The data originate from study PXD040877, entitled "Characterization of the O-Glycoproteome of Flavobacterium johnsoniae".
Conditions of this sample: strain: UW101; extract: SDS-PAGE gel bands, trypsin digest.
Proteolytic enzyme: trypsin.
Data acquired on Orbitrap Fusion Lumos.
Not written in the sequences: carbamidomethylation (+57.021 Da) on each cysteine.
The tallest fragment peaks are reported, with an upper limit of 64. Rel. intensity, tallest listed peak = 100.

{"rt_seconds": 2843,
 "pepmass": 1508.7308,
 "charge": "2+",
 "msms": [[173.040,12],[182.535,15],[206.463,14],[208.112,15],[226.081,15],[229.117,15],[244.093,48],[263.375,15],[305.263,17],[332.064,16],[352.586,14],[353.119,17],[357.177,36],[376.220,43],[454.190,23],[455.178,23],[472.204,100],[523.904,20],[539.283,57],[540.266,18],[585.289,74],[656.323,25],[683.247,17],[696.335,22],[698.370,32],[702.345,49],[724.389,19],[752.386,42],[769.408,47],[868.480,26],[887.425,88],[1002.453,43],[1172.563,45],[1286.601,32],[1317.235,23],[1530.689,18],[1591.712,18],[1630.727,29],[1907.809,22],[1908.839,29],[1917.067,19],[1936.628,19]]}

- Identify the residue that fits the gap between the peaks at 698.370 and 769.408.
  The interval measures 71.038 and matches alanine (A), residue mass 71.037.

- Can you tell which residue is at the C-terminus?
  Lysine, written K.

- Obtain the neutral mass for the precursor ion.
  M = (m/z − 1.00728) × 2 = 3015.447 Da.

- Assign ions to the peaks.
  226.081 b_2-H2O | 229.117 internal LD | 244.093 b_2 | 357.177 b_3 | 376.220 y_4 | 454.190 b_4-H2O | 455.178 b_4-NH3 | 472.204 b_4 | 539.283 y_5 | 585.289 b_5 | 698.370 b_6 | 702.345 y_6 | 752.386 b_7-NH3 | 769.408 b_7 | 868.480 b_8 | 887.425 y_8 | 1002.453 y_9 | 1172.563 y_11 | 1286.601 y_12 | 1630.727 y_16

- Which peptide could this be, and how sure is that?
  NELDLLAVQLYNTGGENGLDGQYYGTAK
Probability correct: 99%

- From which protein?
  Chitinase ChiA (chiA, A5FB63), residues 1341 to 1368.

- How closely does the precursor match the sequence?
  Calculated m/z 1508.7304 implies an error of +0.3 ppm.

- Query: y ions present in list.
  y4, y5, y6, y8, y9, y11, y12 and y16.